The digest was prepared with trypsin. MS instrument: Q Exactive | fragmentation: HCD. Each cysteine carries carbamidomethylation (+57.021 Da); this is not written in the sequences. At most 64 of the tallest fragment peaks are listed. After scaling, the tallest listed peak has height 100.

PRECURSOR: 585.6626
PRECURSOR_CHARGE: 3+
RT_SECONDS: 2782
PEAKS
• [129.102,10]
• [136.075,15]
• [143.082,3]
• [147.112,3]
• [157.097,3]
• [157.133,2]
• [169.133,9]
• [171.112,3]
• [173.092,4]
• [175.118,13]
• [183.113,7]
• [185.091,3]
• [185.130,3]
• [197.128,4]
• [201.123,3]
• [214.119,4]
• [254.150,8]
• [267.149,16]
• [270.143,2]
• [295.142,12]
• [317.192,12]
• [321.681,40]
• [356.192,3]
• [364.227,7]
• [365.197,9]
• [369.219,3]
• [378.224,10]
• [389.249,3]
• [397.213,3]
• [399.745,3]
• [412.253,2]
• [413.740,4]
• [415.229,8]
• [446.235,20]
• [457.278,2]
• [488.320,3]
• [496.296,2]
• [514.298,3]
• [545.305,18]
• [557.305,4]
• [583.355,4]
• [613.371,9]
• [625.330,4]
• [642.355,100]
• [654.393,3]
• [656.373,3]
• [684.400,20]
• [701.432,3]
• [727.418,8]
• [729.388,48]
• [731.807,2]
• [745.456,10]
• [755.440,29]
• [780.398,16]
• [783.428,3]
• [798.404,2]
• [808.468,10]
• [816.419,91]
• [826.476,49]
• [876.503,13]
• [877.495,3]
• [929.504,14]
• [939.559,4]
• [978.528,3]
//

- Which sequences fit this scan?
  {"ATK(gg)VVAAALSSPVEAAR": 0.99}

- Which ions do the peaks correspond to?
  175.12 is y1, 317.19 is y3, 446.24 is y4, 545.31 is y5, 642.36 is y6, 321.68 is y6++, 729.39 is y7, 365.20 is y7++, 816.42 is y8, 929.50 is y9, 173.09 is b2, 415.23 is b3, 514.30 is b4, 613.37 is b5, 684.40 is b6, 755.44 is b7, 378.22 is b7++, 826.48 is b8, 413.74 is b8++, 939.56 is b9, 625.33 is y6-NH3, 356.19 is y7-H2O++, 798.40 is y8-H2O, 783.43 is y15-NH3++, 369.22 is b7-H2O++, 808.47 is b8-H2O, 143.08 is AA internal, 157.10 is SP-CO internal, 157.13 is AL-CO internal, 169.13 is PV-CO internal, 171.11 is VA internal, 183.11 is LS-H2O internal, 185.09 is SP internal, 185.13 is AL internal, 197.13 is PV internal, 201.12 is LS internal, 214.12 is AAA internal

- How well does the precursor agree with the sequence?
  Taking 585.6635 as the calculated m/z, the error equals -1.5 ppm.